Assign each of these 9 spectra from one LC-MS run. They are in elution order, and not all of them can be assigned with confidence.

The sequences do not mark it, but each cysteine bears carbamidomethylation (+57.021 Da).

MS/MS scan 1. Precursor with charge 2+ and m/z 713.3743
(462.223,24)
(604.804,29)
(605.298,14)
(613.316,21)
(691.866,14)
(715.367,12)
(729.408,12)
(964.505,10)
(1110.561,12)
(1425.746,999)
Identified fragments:
* 462.22 = y4
* 604.80 = y11-NH3++
* 613.32 = y11++
* 964.51 = b9
* 1110.56 = y10-H2O
* 1425.75 = precursor
Top hit: VTPVAQRPDSAER - 60%

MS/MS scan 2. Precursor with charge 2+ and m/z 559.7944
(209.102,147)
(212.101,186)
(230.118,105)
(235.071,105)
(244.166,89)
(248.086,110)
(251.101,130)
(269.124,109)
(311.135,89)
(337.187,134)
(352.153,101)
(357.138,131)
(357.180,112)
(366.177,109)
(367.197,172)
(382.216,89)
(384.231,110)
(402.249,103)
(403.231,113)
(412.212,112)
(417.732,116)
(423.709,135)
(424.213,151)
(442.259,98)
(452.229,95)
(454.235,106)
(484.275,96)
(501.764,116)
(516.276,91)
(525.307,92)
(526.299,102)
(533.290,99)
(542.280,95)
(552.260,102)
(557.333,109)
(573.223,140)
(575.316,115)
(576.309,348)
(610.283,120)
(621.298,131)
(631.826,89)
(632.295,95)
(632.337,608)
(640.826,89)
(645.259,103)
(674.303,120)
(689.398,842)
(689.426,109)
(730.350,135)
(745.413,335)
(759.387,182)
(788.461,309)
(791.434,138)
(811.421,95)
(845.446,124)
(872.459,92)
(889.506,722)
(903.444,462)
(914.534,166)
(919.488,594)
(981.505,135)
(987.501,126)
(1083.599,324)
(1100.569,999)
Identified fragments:
* 269.12 = b3-H2O
* 357.14 = b4-NH3
* 575.32 = y5
* 632.34 = y6
* 730.35 = b8
* 745.41 = y7
* 919.49 = y9
Top hit: QASSLGDAITR - 99%

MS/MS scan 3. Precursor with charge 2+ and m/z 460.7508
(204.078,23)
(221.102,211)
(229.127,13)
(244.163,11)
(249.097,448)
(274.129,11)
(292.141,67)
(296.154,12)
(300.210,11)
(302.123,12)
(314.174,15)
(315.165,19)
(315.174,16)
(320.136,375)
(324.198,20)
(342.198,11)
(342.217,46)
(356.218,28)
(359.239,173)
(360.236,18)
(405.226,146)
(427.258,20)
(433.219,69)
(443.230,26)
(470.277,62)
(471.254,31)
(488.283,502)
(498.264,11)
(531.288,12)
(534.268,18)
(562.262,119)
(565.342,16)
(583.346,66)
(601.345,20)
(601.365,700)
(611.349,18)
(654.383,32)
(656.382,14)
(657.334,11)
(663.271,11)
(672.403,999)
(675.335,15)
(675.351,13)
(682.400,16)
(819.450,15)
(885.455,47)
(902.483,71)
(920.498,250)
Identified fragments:
* 221.10 = a2
* 229.13 = y2-NH3
* 249.10 = b2
* 292.14 = a3
* 302.12 = b3-H2O
* 314.17 = int ALE
* 320.14 = b3
* 342.22 = y3-NH3
* 356.22 = int LEL
* 359.24 = y3
* 405.23 = a4
* 427.26 = int ALEL
* 433.22 = b4
* 470.28 = y4-H2O
* 471.25 = y4-NH3
* 488.28 = y4
* 534.27 = a5
* 562.26 = b5
* 601.37 = y5
* 657.33 = b6-H2O
* 672.40 = y6
* 675.35 = b6
* 920.50 = precursor
Top hit: [Gln->pyro-Glu]-QHALELAR - 99%

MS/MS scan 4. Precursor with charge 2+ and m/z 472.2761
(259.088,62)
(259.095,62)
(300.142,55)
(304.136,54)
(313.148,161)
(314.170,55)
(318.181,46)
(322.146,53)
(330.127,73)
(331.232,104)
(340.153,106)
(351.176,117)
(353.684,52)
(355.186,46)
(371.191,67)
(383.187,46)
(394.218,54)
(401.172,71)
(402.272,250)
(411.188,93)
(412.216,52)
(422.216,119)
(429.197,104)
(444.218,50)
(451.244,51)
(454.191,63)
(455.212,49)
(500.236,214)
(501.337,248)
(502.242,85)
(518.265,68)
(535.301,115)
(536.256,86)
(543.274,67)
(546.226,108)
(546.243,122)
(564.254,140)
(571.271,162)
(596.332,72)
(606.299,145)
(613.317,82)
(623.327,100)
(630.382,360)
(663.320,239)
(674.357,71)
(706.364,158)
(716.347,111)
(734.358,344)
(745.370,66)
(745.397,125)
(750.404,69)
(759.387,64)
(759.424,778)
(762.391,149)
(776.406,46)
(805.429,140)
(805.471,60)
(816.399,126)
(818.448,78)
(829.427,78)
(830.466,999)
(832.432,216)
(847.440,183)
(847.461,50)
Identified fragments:
* 314.17 = b3
* 330.13 = int AEE
* 331.23 = y3
* 371.19 = int EVAA
* 402.27 = y4
* 429.20 = int AEEV
* 501.34 = y5
* 613.32 = b6
* 630.38 = y6
* 759.42 = y7
* 830.47 = y8
Top hit: IAEEVAALK - 99%

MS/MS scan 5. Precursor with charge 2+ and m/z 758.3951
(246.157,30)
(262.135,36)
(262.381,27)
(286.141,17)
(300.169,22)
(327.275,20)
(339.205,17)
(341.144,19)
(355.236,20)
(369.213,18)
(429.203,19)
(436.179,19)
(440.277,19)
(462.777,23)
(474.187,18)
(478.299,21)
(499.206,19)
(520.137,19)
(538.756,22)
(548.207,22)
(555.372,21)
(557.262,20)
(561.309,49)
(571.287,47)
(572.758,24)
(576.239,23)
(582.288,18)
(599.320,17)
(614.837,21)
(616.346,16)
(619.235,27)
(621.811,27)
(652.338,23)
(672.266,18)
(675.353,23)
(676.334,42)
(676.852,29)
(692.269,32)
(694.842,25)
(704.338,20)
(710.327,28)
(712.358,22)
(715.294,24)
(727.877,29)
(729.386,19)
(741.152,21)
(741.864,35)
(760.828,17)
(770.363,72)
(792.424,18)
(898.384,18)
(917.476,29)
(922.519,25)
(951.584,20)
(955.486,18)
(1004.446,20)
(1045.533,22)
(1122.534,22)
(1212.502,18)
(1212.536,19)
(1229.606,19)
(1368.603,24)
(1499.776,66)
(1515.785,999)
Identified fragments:
* 339.21 = b3-H2O
* 561.31 = y4
* 571.29 = b9++
* 582.29 = b5-NH3
* 599.32 = b5
* 676.33 = y5
* 917.48 = y7
* 955.49 = b8
* 1045.53 = y8
* 1515.79 = precursor
Top hit: KLDNQQLDWLDK - 90%

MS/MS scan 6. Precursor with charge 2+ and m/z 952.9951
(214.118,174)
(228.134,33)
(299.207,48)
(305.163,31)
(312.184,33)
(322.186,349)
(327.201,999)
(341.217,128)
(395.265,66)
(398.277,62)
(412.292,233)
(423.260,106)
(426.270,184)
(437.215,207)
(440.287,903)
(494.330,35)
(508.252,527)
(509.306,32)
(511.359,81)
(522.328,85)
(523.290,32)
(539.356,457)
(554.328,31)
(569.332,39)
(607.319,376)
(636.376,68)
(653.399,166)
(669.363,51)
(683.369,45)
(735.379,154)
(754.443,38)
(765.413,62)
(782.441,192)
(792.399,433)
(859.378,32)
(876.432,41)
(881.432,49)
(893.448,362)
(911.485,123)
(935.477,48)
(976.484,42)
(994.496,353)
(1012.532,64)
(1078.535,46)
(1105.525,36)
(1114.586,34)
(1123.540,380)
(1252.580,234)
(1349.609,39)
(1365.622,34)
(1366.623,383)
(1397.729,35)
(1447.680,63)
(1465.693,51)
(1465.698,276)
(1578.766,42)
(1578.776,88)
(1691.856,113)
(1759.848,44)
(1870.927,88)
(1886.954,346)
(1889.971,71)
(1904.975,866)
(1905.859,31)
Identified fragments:
* 214.12 = b2
* 228.13 = int NL
* 299.21 = a3
* 305.16 = y2-NH3
* 322.19 = y2
* 327.20 = b3
* 341.22 = int NLI
* 412.29 = a4
* 423.26 = b4-NH3
* 437.22 = y3
* 440.29 = b4
* 508.25 = y4
* 511.36 = a5
* 522.33 = b5-NH3
* 539.36 = b5
* 607.32 = y5
* 636.38 = b6-NH3
* 653.40 = b6
* 735.38 = y6
* 754.44 = a7
* 765.41 = b7-NH3
* 782.44 = b7
* 792.40 = y7
* 893.45 = y8
* 911.49 = b8
* 976.48 = y9-H2O
* 994.50 = y9
* 1012.53 = b9
* 1105.53 = y10-H2O
* 1123.54 = y10
* 1252.58 = y11
* 1349.61 = y12-NH3
* 1366.62 = y12
* 1397.73 = b13
* 1447.68 = y13-H2O
* 1465.69 = y13
* 1578.78 = y14
* 1691.86 = y15
* 1904.98 = precursor
Top hit: VNLIVNEETTGQVADFR - 99%

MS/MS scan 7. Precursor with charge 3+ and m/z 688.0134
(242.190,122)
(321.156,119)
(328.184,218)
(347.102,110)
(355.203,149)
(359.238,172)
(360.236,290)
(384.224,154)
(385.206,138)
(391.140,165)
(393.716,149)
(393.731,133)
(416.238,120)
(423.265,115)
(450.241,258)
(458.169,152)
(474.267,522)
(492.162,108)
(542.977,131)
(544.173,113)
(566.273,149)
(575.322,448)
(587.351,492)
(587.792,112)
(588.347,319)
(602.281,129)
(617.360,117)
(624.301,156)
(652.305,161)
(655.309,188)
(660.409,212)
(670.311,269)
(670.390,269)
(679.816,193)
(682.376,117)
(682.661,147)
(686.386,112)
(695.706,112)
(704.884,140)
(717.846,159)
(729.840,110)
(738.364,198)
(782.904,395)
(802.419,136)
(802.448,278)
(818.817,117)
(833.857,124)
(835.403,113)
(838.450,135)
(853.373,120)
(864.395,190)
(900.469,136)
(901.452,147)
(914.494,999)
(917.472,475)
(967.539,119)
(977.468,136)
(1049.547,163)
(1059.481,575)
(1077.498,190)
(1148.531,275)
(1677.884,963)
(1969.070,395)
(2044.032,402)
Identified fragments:
* 242.19 = b2
* 347.10 = int ACD
* 359.24 = y3
* 384.22 = b7-H2O++
* 450.24 = y8-H2O++
* 458.17 = int PEAC
* 474.27 = y4
* 575.32 = b5
* 587.35 = y5
* 670.39 = b6-H2O
* 729.84 = b13-NH3++
* 802.45 = y7
* 914.49 = b8
* 917.47 = y8
* 967.54 = b9-H2O
* 1059.48 = y9-H2O
* 1077.50 = y9
* 1148.53 = y10
Top hit: KLFADLPEACDNTLDIAR - 99%

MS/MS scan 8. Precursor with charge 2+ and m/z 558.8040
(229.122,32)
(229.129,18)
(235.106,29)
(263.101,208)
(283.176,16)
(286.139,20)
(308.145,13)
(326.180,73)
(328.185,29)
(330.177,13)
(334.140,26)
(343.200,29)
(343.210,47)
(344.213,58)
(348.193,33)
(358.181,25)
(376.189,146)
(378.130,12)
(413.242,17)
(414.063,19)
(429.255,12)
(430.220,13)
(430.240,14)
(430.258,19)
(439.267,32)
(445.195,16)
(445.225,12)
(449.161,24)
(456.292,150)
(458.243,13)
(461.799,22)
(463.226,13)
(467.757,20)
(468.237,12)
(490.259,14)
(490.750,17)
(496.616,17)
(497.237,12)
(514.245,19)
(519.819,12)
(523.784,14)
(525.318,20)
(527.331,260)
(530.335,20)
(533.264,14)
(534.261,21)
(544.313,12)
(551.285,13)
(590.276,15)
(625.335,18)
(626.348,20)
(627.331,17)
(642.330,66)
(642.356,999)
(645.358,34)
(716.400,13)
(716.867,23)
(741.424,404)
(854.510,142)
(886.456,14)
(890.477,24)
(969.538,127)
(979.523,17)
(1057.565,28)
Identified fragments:
* 229.13 = y2-NH3
* 235.11 = a2
* 263.10 = b2
* 286.14 = int VDA
* 326.18 = y3-NH3
* 328.19 = int DLV
* 343.21 = y3
* 348.19 = a3
* 358.18 = b3-H2O
* 376.19 = b3
* 439.27 = y4-NH3
* 456.29 = y4
* 527.33 = y5
* 590.28 = b5
* 625.34 = y6-NH3
* 642.36 = y6
* 741.42 = y7
* 854.51 = y8
* 969.54 = y9
Top hit: FDLVDALPAR - 99%

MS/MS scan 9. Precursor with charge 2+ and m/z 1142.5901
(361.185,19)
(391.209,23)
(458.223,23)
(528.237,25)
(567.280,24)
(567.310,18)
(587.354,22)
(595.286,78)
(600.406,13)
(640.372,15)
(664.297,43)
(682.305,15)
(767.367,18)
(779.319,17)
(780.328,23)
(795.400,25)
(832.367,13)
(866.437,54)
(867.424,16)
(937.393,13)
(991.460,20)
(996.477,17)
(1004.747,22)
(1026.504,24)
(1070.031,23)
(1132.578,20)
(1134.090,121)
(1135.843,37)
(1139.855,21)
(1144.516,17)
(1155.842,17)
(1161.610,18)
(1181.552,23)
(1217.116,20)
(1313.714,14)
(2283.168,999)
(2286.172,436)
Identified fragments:
* 458.22 = b4
* 595.29 = b5
* 664.30 = b6-H2O
* 682.31 = b6
* 795.40 = b7
* 866.44 = b8
* 1134.09 = precursor-NH3++
Top hit: ENTLHSIAPALIYEEEDLVK - 90%

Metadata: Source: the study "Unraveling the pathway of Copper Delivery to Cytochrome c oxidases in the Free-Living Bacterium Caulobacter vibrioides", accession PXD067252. The sample was sourced from Caulobacter vibrioides NA1000. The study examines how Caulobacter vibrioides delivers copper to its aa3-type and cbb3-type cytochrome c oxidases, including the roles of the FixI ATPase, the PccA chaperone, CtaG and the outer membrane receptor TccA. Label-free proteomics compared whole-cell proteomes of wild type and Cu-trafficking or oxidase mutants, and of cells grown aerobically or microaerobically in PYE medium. Proteins were subjected to digestion with trypsin. Which instrument? timsTOF Pro.